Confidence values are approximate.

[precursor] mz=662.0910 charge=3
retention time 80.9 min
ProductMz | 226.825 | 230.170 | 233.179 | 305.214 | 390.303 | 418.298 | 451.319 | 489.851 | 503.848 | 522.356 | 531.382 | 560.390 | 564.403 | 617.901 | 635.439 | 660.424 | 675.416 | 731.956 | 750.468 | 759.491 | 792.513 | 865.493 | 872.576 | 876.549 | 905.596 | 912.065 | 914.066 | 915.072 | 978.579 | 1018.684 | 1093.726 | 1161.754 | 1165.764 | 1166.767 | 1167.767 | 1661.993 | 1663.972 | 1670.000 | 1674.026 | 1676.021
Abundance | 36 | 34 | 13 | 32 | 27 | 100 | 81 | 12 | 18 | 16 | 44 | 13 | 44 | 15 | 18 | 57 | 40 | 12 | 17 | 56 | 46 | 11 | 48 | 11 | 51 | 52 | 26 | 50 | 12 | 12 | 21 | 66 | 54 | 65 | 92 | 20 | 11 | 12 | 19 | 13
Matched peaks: 305.214 = cleaved tag | 390.303 = a1 | 418.298 = b1 | 451.319 = y1 | 503.848 = b4 2+ | 522.356 = y2 | 560.390 = b5 2+ | 617.901 = b6 2+ | 635.439 = y3 | 675.416 = b7 2+ | 731.956 = b8 2+ | 750.468 = y4 | 865.493 = y5 | 978.579 = y6
ID: (tmtpro)-LK(tmtpro)GVLN(deam)DLAK(tmtpro)
Certainty: 99%
Modifications: a TMTpro tag on the N-terminus, a TMTpro tag on K2, deamidation on N6 and a TMTpro tag on K10
Formula: C72[13C]21H161N15[15N]6O24
Monoisotopic mass: 1983.2550 Da
Share of listed intensity explained: 30%

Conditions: Digested with trypsin. Analysis was carried out on Orbitrap Fusion Lumos.